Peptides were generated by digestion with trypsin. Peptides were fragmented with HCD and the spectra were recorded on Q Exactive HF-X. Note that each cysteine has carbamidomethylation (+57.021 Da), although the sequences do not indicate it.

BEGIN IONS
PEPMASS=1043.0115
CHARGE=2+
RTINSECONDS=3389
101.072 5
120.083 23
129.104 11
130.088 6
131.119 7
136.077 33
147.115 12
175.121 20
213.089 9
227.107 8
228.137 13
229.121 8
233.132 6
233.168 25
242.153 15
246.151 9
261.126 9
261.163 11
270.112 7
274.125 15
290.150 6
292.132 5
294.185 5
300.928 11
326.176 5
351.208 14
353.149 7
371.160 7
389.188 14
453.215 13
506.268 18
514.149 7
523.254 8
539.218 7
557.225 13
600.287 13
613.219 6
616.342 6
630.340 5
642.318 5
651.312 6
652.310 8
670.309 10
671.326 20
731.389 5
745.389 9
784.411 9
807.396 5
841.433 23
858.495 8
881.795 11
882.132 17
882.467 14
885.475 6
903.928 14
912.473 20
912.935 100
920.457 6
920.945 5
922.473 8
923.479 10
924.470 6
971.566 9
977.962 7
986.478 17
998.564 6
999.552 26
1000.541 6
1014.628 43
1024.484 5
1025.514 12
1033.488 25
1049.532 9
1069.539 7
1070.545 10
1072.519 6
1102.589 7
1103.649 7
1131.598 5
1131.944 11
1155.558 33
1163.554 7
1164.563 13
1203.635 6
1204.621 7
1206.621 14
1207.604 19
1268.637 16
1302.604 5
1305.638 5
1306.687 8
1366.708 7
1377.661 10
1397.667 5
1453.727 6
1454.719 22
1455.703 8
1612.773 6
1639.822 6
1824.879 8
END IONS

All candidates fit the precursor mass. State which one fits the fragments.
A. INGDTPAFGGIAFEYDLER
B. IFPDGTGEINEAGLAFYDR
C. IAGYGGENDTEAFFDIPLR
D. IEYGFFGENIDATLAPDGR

Best fit: B
Matched b and y ions by option: 3 for A, 14 for B, 2 for C and 1 for D.

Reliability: 99%
Matched peaks: 175.121 is y1, 290.150 is y2, 453.215 is y3, 600.287 is y4, 671.326 is y5, 784.411 is y6, 841.433 is y7, 912.473 is y8, 1155.558 is y10, 1268.637 is y11, 1454.719 is y13, 1612.773 is y15, 1824.879 is y17, 912.935 is y17(2+), 986.478 is y18(2+), 261.163 is b2, 1024.484 is y9-NH3, 903.928 is y17-H2O(2+), 977.962 is y18-NH3(2+), 233.168 is a2, 242.153 is AGL internal, 270.112 is PDG internal, 371.160 is PDGT internal, 557.225 is PDGTGE internal, 120.083 is imm. F, 136.077 is imm. Y